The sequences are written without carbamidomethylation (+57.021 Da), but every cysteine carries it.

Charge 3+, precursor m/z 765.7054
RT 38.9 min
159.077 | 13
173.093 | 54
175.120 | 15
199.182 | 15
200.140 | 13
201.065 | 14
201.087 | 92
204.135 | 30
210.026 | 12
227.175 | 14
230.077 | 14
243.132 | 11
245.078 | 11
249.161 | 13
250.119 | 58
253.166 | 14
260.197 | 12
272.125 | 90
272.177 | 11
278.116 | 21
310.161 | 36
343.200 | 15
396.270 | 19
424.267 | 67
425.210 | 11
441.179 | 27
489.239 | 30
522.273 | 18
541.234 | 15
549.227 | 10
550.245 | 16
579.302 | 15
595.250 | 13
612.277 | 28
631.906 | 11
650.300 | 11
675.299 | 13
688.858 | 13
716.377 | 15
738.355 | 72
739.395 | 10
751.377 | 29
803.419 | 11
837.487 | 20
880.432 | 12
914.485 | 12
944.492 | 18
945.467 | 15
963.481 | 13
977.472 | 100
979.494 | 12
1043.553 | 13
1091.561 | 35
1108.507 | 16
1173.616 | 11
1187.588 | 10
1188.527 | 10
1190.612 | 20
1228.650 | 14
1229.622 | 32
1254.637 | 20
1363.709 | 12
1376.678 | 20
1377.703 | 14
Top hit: AEAVFADNTFGEVN(deam)LHDFIGK (prob. 0.90)
Modifications: deamidation on N14
Elemental formula: C104H151N25O34
Mass error: +3.8 ppm
Matched intensity: 28%
Backbone bonds with an ion: 8 of 20
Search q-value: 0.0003
Order not fixed by the main ion series: A1-E2, V4-T9, G11-E12, N14-L15, H16-I19, G20-K21
What each peak is: 204.135 = y2+, 716.377 = y6+, 944.492 = y8+, 1043.553 = y9+, 522.273 = y9++, 1229.622 = y11+, 1376.678 = y12+, 688.858 = y12++, 201.087 = b2+, 272.125 = b3+, 880.432 = y16-H2O++, 173.093 = a2+

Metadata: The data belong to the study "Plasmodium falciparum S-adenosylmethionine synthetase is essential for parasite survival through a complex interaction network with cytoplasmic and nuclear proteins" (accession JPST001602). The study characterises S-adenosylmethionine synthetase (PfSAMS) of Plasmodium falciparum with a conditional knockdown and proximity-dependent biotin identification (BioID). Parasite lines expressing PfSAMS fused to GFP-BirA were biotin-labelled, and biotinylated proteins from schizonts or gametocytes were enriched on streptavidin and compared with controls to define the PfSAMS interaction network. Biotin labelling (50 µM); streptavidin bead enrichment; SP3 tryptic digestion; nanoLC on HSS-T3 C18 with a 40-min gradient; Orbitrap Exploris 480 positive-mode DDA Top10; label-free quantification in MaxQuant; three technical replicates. Recorded for this sample: organism: Plasmodium falciparum; strain: NF54; extract: streptavidin pull-down of biotinylated proteins; method: nanoLC-MS/MS Orbitrap Exploris 480 DDA positive mode. The protease here was trypsin. The spectra were recorded with HCD fragmentation.